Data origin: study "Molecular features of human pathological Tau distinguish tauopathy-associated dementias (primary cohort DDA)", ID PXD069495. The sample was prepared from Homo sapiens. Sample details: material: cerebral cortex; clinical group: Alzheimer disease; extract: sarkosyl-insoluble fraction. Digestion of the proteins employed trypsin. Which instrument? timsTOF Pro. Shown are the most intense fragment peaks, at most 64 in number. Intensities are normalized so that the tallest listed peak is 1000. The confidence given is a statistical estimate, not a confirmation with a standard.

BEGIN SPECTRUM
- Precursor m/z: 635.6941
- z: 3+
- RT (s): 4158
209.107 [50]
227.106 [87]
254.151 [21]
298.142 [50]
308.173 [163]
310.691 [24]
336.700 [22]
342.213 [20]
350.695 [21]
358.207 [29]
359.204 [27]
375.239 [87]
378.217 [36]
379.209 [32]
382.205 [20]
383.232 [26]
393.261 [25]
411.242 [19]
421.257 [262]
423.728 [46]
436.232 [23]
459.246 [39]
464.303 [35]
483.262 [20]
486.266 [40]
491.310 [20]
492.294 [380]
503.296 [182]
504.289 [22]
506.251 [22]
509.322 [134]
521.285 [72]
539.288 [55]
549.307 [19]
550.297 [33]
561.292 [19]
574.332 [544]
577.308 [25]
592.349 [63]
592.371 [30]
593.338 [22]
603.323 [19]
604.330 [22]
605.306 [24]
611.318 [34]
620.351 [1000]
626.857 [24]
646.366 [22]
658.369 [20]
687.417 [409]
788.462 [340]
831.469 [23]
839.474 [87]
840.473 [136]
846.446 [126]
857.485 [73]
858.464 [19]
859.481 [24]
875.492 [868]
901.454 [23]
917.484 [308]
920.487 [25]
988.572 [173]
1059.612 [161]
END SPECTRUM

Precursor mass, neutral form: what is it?
1904.060 Da, calculated as (m/z − 1.00728) × 3.

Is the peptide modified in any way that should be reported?
The answer is no.

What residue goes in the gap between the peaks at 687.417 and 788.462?
Delta = 101.045; match: threonine (T) (residue mass 101.048).

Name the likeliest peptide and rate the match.
AHVLAQPEAISTIAQSLR
Confidence: secure, 99%
Close rivals: none in contention

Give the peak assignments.
b6 = 620.35; y8 = 875.49; y5 = 574.33; y6 = 687.42; b5 = 492.29; y7 = 788.46; b9 = 917.48; b4 = 421.26; y4 = 503.30; y9 = 988.57; b3 = 308.17; y10 = 1059.61; y16-NH3²⁺ = 840.47; b8 = 846.45; y3 = 375.24; y8-H2O = 857.49; b2 = 209.11; PEA internal = 298.14; b8²⁺ = 423.73; y4-NH3 = 486.27; b9²⁺ = 459.25; b11-H2O²⁺ = 550.30; y3-NH3 = 358.21; b7²⁺ = 359.20; a4 = 393.26; b7-NH3²⁺ = 350.70; y8-NH3 = 858.46; b6-NH3 = 603.32